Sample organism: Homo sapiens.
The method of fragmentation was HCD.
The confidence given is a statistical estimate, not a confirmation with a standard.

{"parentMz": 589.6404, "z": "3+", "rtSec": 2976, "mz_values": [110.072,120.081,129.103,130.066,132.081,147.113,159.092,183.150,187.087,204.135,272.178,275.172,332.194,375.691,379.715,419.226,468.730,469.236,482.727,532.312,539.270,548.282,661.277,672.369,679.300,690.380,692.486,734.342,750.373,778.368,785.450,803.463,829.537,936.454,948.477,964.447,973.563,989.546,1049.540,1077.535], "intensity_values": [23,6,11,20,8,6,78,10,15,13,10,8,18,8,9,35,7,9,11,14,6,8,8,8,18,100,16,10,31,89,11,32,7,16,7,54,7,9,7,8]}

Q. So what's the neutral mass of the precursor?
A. The expression (m/z − 1.00728) × 3 evaluates to 1765.899 Da.

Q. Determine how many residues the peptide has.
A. 17 residues.

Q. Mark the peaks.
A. F immonium (120.081), y1-H2O (129.103), y1 (147.113), W immonium (159.092), b2-H2O (187.087), y2 (204.135), y3 (275.172), y4 (332.194), y5 (419.226), b8++ (482.727), y6 (532.312), b9++ (539.270), y8-H2O (672.369), b6 (679.300), y8 (690.380), a7 (750.373), b7 (778.368), y9-H2O (785.450), y9 (803.463), a8 (936.454), b8 (964.447), y10 (989.546), a9 (1049.540), b9 (1077.535)

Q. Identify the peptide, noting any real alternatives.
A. GFRGC(cam)TVWLTGLSGAGK
P(correct): 0.99